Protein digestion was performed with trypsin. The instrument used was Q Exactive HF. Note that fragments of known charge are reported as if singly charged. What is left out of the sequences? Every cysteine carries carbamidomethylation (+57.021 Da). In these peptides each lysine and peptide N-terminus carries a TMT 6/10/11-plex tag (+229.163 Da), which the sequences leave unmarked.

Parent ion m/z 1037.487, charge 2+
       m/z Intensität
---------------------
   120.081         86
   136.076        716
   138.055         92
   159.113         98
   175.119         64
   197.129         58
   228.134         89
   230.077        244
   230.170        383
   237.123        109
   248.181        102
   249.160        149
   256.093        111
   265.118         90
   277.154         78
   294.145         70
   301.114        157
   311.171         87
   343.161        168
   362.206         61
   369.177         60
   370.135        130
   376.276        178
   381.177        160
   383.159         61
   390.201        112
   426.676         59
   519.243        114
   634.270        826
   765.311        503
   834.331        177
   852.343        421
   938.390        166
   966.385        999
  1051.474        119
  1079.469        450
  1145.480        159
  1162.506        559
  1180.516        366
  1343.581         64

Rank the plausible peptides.
1) CEDMSNLTYLNDASVL (99%)

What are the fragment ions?
136.076	Y immonium
228.134	int NL
230.077	int ND
230.170	cleaved tag
237.123	int TY-CO
249.160	int YL-CO
265.118	int TY
277.154	int YL
301.114	int NDA
343.161	int LND
362.206	a1
390.201	b1
519.243	b2
634.270	b3
765.311	b4
834.331	b5-H2O
852.343	b5
938.390	a6
966.385	b6
1051.474	a7
1079.469	b7
1162.506	b8-H2O
1180.516	b8
1343.581	b9

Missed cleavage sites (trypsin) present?
No missed sites.

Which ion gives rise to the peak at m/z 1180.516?
At m/z 1180.516 the ion is b8, which denotes the first 8 residues (CEDMSNLT), charge 1+.